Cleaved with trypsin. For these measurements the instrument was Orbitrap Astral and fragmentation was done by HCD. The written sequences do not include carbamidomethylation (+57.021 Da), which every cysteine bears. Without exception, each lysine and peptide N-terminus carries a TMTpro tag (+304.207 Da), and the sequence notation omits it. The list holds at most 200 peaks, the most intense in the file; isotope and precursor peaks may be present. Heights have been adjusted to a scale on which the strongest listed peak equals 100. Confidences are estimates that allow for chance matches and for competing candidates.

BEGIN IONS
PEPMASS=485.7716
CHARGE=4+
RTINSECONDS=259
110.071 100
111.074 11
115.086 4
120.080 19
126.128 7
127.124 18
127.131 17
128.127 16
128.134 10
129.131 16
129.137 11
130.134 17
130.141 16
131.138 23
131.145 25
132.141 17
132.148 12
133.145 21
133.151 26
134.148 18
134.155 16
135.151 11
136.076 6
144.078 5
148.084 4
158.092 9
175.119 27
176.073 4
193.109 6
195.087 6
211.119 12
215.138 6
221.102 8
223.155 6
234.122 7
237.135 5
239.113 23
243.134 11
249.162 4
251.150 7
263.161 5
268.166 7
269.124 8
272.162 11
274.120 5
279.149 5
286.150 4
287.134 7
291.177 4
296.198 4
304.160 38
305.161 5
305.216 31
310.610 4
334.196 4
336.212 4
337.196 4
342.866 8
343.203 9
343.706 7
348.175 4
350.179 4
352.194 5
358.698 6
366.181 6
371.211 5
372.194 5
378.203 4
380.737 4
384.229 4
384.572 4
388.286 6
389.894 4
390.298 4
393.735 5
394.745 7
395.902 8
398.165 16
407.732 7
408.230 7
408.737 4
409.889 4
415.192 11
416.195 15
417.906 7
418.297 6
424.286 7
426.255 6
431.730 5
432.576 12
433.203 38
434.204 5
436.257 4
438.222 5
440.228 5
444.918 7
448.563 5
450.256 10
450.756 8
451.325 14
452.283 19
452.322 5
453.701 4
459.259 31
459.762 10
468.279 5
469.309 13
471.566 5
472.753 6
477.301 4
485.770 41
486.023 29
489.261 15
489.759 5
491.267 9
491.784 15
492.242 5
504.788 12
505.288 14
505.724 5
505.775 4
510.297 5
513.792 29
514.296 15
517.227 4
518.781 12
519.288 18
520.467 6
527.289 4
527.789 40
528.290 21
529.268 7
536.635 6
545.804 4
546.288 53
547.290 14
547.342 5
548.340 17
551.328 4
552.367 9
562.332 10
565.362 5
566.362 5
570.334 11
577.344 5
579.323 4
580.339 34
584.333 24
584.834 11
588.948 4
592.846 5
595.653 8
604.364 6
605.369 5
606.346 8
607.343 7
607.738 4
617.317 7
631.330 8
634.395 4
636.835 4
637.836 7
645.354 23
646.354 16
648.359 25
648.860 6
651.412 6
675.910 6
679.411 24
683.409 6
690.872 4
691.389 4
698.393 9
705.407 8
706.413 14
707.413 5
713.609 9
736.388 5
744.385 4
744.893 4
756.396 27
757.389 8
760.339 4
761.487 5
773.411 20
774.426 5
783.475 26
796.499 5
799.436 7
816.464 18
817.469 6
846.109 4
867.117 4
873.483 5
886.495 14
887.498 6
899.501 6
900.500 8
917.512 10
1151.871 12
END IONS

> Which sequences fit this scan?
FQVHTHLQVIEER [0.99]

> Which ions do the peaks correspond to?
175.12 y1+ | 304.16 y2+ | 433.20 y3+ | 546.29 y4+ | 645.35 y5+ | 773.41 y6+ | 886.50 y7+ | 631.33 y10++ | 452.28 b1+ | 580.34 b2+ | 679.41 b3+ | 816.46 b4+ | 917.51 b5+ | 459.26 b5++ | 527.79 b6++ | 352.19 b6+++ | 584.33 b7++ | 648.36 b8++ | 432.58 b8+++ | 158.09 y1-NH3+ | 286.15 y2-H2O+ | 287.13 y2-NH3+ | 415.19 y3-H2O+ | 378.20 y6-H2O++ | 736.39 y12-NH3++ | 562.33 b2-H2O+ | 799.44 b4-NH3+ | 899.50 b5-H2O+ | 450.26 b5-H2O++ | 518.78 b6-H2O++ | 424.29 a1+ | 651.41 a3+ | 485.77 prec++++ | 211.12 internal HT-CO | 215.14 internal IE-CO | 221.10 internal HT-H2O | 223.16 internal HL-CO | 237.14 internal VH | 239.11 internal HT | 243.13 internal IE | 251.15 internal HL | 110.07 immonium H | 120.08 immonium F | 305.22 whole tag | 126.13 reporter | 127.12 reporter | 127.13 reporter | 128.13 reporter | 128.13 reporter | 129.13 reporter | 129.14 reporter | 130.13 reporter | 130.14 reporter | 131.14 reporter | 131.15 reporter | 132.14 reporter | 132.15 reporter | 133.15 reporter | 133.15 reporter | 134.15 reporter | 134.16 reporter | 135.15 reporter | 111.07 immonium H M+1 | 305.16 y2+ M+1 | 434.20 y3+ M+1 | 450.76 b5-H2O++ M+1 | 459.76 b5++ M+1 | 486.02 prec++++ M+1 | 528.29 b6++ M+1 | 547.29 y4+ M+1 | 584.83 b7++ M+1 | 646.35 y5+ M+1 | 648.86 b8++ M+1 | 817.47 b4+ M+1 | 887.50 y7+ M+1

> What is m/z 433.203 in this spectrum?
m/z 433.203 corresponds to y3+, i.e. the last 3 residues (EER), charge 1+.

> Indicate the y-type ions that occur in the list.
y1, y2, y3, y4, y5, y6, y7 and y10.